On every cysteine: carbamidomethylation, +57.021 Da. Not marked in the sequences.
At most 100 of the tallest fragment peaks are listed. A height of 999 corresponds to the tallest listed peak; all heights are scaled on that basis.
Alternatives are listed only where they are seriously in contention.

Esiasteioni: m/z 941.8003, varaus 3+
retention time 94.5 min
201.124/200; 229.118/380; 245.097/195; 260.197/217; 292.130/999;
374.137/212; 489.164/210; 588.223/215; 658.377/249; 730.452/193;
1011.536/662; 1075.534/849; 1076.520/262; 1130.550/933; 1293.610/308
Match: KSTLEVEDDIYQVEVPM[Oxidation]EDVVEIK (prob. 60%) / another sequence or form (prob. 40%)
Measured neutral mass: 2822.379 Da
Peak labels:
internal-EV-CO 201.124
internal-EV 229.118
internal-PM[Oxidation] 245.097
y2 260.197
internal-YQ 292.130
internal-PM[Oxidation]E 374.137
internal-PM[Oxidation]ED 489.164
b6 658.377
y9-CH4SO 1011.536
y9 1075.534
b10 1130.550
b11 1293.610

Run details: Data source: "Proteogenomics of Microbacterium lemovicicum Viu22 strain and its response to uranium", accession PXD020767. This one is from Microbacterium sp. LEw-1055. The peptides result from digestion with trypsin. Note that the instrument was Q Exactive HF.